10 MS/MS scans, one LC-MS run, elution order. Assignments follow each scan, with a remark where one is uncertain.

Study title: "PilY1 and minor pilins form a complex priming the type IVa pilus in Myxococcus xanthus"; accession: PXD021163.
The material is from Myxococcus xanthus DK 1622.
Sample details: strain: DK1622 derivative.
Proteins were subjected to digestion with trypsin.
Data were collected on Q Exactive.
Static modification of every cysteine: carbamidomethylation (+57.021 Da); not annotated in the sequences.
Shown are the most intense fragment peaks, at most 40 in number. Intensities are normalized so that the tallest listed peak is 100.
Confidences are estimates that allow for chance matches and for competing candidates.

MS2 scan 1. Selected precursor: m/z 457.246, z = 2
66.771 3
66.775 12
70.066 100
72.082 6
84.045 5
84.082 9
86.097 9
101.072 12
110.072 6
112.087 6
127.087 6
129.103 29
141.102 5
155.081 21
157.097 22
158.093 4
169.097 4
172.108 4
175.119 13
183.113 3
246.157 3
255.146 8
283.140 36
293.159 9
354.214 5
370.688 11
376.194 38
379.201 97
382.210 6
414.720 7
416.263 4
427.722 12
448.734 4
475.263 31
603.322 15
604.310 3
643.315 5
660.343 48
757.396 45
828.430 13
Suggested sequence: no peptide assigned

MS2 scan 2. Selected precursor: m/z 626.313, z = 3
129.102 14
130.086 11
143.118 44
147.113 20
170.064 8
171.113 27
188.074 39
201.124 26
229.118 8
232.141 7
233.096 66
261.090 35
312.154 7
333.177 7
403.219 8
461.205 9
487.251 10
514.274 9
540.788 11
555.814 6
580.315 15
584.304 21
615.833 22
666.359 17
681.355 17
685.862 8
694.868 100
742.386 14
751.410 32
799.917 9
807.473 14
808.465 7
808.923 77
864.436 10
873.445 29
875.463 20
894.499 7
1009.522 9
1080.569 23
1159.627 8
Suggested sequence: no reliable match
Part of the spectrum fits: MENLGTAGARPPPPPGGEK, charge 3, m/z 625.99; its peaks: 147.113 y1, 261.090 b2, 333.177 y3, 487.251 y5, 584.304 y6, 681.355 y7, 875.463 y9, 1159.627 y12

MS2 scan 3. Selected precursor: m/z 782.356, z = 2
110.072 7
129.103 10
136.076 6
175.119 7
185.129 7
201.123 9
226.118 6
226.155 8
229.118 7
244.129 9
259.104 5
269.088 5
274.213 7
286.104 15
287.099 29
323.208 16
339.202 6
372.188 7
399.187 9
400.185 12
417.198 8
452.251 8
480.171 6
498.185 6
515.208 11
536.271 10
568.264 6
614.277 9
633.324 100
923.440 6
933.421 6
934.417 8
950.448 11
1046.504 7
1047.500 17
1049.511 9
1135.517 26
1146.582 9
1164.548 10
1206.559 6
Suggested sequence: no reliable match

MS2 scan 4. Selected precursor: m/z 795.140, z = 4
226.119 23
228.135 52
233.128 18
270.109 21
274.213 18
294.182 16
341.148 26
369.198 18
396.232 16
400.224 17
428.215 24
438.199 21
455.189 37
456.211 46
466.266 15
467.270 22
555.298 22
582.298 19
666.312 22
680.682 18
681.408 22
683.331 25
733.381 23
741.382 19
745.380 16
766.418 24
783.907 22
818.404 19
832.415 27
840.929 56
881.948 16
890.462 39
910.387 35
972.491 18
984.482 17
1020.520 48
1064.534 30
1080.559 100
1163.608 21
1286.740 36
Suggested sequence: unassigned

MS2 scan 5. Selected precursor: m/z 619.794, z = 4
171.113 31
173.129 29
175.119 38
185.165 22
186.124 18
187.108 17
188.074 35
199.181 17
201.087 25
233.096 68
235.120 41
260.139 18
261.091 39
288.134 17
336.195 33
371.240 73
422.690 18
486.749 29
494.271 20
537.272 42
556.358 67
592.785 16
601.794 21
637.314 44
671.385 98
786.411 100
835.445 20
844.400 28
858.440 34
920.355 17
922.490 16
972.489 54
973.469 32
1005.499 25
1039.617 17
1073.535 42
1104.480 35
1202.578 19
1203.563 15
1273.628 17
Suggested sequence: not identified

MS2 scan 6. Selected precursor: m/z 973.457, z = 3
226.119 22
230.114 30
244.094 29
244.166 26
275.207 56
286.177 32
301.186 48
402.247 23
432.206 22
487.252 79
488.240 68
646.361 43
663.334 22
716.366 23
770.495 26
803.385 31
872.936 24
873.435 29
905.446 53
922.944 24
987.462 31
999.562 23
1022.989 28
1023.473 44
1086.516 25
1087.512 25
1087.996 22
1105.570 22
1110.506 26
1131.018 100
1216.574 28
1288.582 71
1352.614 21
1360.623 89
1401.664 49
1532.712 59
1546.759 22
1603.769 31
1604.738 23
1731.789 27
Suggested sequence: no peptide assigned

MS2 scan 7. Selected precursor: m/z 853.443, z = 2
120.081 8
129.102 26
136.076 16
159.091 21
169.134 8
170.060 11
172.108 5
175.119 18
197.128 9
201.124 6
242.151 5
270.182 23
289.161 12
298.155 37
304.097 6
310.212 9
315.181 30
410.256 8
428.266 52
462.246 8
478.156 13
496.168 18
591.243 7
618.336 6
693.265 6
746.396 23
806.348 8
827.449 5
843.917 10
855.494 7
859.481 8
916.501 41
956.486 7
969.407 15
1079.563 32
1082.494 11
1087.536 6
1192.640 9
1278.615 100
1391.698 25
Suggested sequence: no reliable match

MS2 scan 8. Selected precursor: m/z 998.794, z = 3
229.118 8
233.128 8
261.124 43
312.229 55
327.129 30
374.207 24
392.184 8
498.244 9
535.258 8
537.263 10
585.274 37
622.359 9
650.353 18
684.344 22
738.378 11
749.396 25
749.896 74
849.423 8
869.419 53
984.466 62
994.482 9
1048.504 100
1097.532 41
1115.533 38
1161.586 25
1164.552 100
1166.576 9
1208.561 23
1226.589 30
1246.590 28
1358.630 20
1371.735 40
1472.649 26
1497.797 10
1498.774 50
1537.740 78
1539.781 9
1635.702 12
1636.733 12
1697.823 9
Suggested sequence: unassigned

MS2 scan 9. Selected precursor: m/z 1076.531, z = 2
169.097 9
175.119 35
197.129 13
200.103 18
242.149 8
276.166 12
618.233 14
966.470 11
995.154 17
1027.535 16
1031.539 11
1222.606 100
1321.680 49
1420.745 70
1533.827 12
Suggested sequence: none found

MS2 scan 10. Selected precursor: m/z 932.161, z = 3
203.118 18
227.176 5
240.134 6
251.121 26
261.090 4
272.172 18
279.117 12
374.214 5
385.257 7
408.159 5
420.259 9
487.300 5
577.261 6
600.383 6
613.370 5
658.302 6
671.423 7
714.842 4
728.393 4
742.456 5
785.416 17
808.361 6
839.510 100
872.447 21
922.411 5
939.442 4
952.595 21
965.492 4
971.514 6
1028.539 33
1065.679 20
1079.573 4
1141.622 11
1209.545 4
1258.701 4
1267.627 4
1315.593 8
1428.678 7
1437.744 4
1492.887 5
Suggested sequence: unidentified
Part of the spectrum fits: YQGDLPQGNDGLGLLLLGVSGDEVLPR, charge 3, m/z 932.49; its peaks: 272.172 y2, 385.257 y3, 577.261 b5, 613.370 y5, 728.393 y6, 785.416 y7, 872.447 y8, 971.514 y9, 1028.539 y10, 1141.622 y11, 1315.593 b13, 1428.678 b14